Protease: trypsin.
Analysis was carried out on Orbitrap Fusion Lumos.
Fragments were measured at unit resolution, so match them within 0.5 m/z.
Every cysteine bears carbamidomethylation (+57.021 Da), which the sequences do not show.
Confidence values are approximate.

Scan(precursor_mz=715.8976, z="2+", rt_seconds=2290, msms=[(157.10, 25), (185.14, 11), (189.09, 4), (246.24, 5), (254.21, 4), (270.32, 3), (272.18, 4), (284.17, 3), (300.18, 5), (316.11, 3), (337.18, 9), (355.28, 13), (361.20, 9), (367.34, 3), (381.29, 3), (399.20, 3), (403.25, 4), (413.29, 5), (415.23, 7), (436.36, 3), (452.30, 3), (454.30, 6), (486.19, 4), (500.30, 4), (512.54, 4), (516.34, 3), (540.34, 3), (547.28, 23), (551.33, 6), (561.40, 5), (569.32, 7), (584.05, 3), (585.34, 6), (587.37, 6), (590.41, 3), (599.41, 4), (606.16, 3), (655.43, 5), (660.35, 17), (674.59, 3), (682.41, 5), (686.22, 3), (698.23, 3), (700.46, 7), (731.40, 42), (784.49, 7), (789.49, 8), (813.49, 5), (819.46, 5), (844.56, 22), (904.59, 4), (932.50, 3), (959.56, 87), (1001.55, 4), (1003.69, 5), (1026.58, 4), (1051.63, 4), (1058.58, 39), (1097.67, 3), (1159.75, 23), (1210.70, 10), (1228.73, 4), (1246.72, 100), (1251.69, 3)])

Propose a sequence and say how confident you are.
{"AISTVDIALWDVK": "very strong"}

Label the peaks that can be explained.
157.10  a2
185.14  b2
246.24  y2
254.21  b3-H2O
272.18  b3
355.28  b4-H2O
361.20  y3
454.30  b5-H2O
547.28  y4
569.32  b6-H2O
587.37  b6
660.35  y5
682.41  b7-H2O
700.46  b7
731.40  y6
844.56  y7
959.56  y8
1058.58  y9
1159.75  y10
1228.73  y11-H2O
1246.72  y11

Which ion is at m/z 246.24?
At m/z 246.24: y2, corresponding to the last 2 residues (VK), charge 1+.

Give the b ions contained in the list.
b2, b3, b6 and b7.

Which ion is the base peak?
m/z 1246.72, ion y11, the last 11 residues (STVDIALWDVK), charge 1+.